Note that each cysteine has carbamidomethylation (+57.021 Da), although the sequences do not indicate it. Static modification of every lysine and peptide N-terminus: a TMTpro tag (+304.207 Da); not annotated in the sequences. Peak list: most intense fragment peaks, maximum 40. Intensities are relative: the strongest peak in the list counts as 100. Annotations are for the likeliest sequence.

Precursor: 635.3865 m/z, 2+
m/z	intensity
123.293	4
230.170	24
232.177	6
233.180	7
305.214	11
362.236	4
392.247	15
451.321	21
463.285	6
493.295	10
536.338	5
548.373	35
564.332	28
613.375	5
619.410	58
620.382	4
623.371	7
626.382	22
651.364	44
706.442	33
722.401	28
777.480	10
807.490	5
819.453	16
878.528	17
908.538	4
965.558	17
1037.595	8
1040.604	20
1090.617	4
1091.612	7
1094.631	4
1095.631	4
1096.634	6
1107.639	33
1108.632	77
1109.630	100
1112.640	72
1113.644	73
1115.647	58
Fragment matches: 305.214 [cleaved tag], 362.236 [b1], 451.321 [y1], 463.285 [b2], 536.338 [a3], 548.373 [y2], 564.332 [b3], 626.382 [precursor-18(2+)], 706.442 [y4], 722.401 [b5], 807.490 [y5], 819.453 [b6], 908.538 [y6]
Best match: GTTASPK
Conf.: likely
Lower-ranked matches: GTTSAPK (unlikely)

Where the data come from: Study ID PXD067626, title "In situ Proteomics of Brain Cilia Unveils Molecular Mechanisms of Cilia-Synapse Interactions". Organism: Mus musculus. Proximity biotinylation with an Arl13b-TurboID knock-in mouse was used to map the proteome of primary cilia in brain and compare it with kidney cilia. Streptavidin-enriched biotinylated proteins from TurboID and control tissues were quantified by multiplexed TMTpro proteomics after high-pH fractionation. The sample: extract: streptavidin-enriched biotinylated proteins; fraction: fraction 7. The protease used was trypsin. Fragmented by HCD.